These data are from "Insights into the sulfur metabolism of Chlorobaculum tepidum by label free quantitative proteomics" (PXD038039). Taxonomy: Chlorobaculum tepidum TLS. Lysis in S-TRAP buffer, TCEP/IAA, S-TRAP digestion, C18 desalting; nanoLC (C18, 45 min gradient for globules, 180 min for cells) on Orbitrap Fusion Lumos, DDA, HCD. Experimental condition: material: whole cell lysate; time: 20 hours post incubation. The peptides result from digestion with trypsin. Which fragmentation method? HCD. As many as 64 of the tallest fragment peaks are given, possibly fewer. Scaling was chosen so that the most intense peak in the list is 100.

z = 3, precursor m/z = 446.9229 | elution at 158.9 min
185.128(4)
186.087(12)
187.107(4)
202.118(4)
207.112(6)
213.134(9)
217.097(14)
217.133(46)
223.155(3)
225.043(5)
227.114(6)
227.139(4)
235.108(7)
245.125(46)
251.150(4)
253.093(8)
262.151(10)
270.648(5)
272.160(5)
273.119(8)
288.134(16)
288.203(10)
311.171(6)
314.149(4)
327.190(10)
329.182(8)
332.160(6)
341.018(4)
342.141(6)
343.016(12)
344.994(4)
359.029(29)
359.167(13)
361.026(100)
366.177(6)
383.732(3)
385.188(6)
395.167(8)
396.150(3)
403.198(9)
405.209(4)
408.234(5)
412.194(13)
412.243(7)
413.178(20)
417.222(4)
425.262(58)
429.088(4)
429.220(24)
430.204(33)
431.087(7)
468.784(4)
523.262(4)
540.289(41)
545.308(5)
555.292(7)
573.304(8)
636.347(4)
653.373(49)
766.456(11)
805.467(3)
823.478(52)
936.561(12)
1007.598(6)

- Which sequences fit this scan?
  PFSALGIIDHLR
Estimated confidence: 99%

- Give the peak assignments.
  425.262 -> y3, 823.478 -> y7, 653.373 -> y5, 217.133 -> a2, 540.289 -> y4, 217.097 -> int(FS-H2O), 936.561 -> y8, 766.456 -> y6, 288.203 -> y2, 327.190 -> y5++, 213.134 -> y3++, 403.198 -> b4, 329.182 -> int(SALG), 573.304 -> b6, 253.093 -> int(DH), 555.292 -> b6-H2O, 235.108 -> int(FS), 412.243 -> y7++, 366.177 -> int(IDH), 332.160 -> b3, 207.112 -> int(FS-CO), 1007.598 -> y9, 385.188 -> b4-H2O, 545.308 -> a6, 408.234 -> y3-NH3, 270.648 -> y4++, 272.160 -> int(SAL), 251.150 -> int(HL), 468.784 -> y8++, 523.262 -> y4-NH3, 636.347 -> y5-NH3, 314.149 -> b3-H2O, 185.128 -> int(AL), 805.467 -> y7-H2O, 383.732 -> y6++, 223.155 -> int(HL-CO)

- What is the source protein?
  DEAD-box ATP-dependent RNA helicase RhpA (deaD-2, Q8KDL3), residues 2 to 13.

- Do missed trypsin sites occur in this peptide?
  Missed cleavages: none.

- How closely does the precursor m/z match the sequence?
  By calculation the m/z is 446.9225, which means an error of +1.0 ppm.

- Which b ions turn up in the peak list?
  b3, b4 and b6.